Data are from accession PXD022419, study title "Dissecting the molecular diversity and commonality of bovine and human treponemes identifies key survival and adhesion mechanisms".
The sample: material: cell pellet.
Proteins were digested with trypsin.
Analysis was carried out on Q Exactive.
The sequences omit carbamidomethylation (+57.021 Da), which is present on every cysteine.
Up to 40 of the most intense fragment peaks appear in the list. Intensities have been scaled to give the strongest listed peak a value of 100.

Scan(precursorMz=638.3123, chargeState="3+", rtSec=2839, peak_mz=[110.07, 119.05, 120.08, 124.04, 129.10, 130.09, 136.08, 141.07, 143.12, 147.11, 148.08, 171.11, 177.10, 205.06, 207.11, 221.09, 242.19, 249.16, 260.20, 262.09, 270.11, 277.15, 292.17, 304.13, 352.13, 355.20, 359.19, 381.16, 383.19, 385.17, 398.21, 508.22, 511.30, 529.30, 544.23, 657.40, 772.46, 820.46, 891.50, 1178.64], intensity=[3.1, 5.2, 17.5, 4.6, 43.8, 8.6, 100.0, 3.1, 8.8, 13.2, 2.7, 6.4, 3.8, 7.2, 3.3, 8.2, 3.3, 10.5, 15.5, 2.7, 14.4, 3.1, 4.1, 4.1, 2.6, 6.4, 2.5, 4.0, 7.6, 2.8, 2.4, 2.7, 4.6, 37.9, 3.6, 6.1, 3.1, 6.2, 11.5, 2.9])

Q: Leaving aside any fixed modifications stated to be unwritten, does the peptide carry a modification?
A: Yes, as follows: oxidation on M3.

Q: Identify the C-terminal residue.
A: Residue: lysine (K).

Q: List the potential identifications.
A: YGM(+15.99)GFYTSVAYKPGDLK
Probability: 0.99

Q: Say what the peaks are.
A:
120.08  imm F
129.10  y1-H2O
130.09  y1-NH3
136.08  imm Y
143.12  int. VA-CO
147.11  y1
171.11  int. VA
205.06  int. GM(+15.99)
221.09  b2
242.19  y2-H2O
260.20  y2
262.09  int. GM(+15.99)G
270.11  int. PGD
292.17  int. YK
304.13  b3-CH4SO
352.13  int. M(+15.99)GF
359.19  int. TSVA
383.19  int. PGDL
398.21  int. KPGD
508.22  b5-CH4SO
529.30  y5
657.40  y6
820.46  y7
891.50  y8
1178.64  y11

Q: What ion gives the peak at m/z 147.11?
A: The identity of the m/z 147.11 peak is y1: the last residue (K), charge 1+.

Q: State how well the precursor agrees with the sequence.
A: Using the theoretical m/z of 638.3098, one obtains an error of +3.9 ppm.